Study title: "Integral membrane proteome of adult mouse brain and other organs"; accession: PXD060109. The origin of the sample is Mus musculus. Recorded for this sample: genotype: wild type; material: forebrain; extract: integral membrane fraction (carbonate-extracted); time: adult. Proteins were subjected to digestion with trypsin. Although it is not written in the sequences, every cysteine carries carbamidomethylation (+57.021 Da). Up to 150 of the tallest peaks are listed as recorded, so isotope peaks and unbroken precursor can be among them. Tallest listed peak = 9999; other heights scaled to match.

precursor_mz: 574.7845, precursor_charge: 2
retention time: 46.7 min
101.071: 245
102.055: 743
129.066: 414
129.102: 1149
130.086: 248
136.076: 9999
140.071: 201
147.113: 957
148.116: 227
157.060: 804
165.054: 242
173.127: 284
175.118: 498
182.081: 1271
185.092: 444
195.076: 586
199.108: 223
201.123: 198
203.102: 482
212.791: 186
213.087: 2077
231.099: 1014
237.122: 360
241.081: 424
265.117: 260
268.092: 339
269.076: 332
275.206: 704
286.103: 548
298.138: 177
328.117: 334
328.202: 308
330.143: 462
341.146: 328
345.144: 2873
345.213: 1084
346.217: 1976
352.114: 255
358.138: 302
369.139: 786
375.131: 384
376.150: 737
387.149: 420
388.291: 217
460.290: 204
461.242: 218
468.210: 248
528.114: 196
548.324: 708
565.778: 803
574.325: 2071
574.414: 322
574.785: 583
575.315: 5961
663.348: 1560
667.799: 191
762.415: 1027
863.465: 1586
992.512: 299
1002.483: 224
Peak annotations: 147.113 = y(1) | 275.206 = y(2) | 388.291 = y(3) | 548.324 = y(4) | 663.348 = y(5) | 762.415 = y(6) | 863.465 = y(7) | 992.512 = y(8) | 157.060 = b(1) | 286.103 = b(2) | 387.149 = b(3) | 129.102 = y(1)-H2O | 130.086 = y(1)-NH3 | 268.092 = b(2)-H2O | 269.076 = b(2)-NH3 | 369.139 = b(3)-H2O | 468.210 = b(4)-H2O | 129.066 = a(1) | 565.778 = p-H2O²⁺ | 574.785 = p²⁺ | 375.131 = internal-VDC | 101.071 = Q immonium | 102.055 = E immonium | 148.116 = y(1) 13C
Top hit: [+27.9949]-QETVDCLKK
Match confidence: 85%
Alternative assignments: other (prob. 15%)
Formula: C47H81N13O18S
Share of listed intensity explained: 29%
Bonds covered: 8 of 8
Precursor neutral mass: 1147.554 Da
Order taken from the database: none